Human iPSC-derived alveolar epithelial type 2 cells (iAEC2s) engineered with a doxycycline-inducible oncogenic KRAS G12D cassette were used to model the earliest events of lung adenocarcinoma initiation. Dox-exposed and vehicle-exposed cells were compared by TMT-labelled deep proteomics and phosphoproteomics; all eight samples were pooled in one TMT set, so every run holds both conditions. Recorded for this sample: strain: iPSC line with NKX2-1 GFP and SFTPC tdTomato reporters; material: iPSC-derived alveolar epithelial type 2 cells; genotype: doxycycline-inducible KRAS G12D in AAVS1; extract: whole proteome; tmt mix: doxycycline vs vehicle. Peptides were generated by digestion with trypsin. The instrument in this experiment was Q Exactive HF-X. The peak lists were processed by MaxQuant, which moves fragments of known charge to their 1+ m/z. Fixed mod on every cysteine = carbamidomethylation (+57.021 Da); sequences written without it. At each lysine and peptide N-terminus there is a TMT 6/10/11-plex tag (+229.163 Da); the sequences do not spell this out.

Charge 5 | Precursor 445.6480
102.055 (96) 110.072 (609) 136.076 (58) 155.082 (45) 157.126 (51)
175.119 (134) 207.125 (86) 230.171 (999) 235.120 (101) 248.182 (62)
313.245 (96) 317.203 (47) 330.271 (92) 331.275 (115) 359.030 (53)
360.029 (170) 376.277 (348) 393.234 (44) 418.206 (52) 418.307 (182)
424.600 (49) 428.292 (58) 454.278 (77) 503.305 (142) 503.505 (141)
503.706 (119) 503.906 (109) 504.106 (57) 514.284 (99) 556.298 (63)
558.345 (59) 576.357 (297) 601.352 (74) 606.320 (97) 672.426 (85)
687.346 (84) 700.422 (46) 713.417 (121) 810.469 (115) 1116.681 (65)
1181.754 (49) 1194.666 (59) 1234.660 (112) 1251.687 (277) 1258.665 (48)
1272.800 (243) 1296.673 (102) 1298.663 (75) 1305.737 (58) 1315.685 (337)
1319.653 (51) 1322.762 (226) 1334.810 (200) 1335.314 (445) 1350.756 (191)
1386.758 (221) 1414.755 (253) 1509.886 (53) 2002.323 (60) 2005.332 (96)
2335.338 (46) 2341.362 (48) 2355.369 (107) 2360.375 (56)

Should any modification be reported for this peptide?
Yes; oxidation on M2.

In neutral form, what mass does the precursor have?
Neutral mass = 5 × (m/z − 1.00728) = 2223.204 Da.

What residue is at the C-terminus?
Lysine, i.e. K.

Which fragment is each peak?
376.277: y1 +K, 576.357: y3 +EA, 713.417: y4 +H, 810.469: y5 +P, 1509.886: y10, 317.203: b1 +S, 1258.665: b7, 1315.685: b8 +G, 1414.755: b9 +V, 558.345: y3-H2O, 514.284: b3-CH4SO, 1194.666: b7-CH4SO, 1251.687: b8-CH4SO, 1298.663: b8-NH3, 1350.756: b9-CH4SO, 1386.758: a9, 601.352: internal GKEG, 102.055: imm. E, 110.072: imm. H, 230.171: whole tag

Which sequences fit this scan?
SM(+15.99)NHGKEGVPHEAK (99%)

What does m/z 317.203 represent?
The signal at m/z 317.203 is annotated b1: the first residue (S), charge 1+.

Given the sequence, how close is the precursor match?
Error -0.1 ppm vs. calculated m/z 445.6481.

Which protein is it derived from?
Zinc finger FYVE domain-containing protein 1 (ZFYVE1, Q9HBF4), residues 443 to 456.